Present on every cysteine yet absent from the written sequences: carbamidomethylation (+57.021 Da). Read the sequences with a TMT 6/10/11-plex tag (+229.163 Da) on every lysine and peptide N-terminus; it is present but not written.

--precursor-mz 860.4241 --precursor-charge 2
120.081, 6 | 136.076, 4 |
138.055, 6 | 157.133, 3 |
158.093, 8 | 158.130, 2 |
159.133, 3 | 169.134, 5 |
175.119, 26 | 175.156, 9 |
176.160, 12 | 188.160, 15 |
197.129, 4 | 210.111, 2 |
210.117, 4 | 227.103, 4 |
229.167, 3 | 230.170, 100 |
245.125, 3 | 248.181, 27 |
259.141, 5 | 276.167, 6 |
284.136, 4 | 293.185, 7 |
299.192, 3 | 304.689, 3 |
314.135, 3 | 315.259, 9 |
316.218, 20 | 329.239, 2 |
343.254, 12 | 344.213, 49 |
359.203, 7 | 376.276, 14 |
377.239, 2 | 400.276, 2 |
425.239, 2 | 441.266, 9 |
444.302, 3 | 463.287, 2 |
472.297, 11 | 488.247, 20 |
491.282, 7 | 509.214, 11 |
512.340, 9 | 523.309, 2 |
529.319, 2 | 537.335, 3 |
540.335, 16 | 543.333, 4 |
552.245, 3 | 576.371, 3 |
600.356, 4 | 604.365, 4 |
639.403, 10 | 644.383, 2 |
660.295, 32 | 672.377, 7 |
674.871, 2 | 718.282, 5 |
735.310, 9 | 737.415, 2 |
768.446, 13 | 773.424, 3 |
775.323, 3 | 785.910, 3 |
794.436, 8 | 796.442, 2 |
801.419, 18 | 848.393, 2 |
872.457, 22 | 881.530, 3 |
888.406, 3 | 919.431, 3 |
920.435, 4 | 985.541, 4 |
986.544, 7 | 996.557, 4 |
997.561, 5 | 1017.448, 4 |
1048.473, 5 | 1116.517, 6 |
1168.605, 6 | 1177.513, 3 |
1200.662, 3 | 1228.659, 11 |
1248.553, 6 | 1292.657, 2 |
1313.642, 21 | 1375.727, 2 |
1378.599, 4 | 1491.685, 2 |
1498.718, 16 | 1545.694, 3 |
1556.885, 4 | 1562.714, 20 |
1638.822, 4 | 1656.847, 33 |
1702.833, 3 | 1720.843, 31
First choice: NPVVELDGDEM[Oxidation]TR
Estimated confidence: very strong
Monoisotopic mass: 1718.8348 Da | Explained intensity: 42% | Bond coverage: 10 of 12 | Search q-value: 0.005 | Order taken from the database: G8-D9, E10-M11
What each peak is:
158.093 y1-NH3
175.119 y1
230.170 whole tag
259.141 y2-NH3
276.167 y2
316.218 a1
344.213 b1
359.203 y3-CH4SO
425.239 PVVE internal
441.266 b2
488.247 y4-CH4SO
512.340 a3
523.309 b3-NH3
540.335 b3
552.245 y4
639.403 b4
660.295 y6-CH4SO
768.446 b5
775.323 y7-CH4SO
881.530 b6
888.406 y8-CH4SO
996.557 b7
1017.448 y9-CH4SO
1116.517 y10-CH4SO
1168.605 b9

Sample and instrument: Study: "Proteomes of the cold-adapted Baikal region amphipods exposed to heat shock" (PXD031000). The sample: organism: Eulimnogammarus verrucosus; material: whole body; mixed conditions: heat shock (24.6 °C, 24 h), control 6 °C before and after exposition, pooled reference. Peptides were generated by digestion with trypsin. Source instrument: Q Exactive. Peaks come from MaxQuant's processed lists, in which most multiply charged fragments are given as 1+.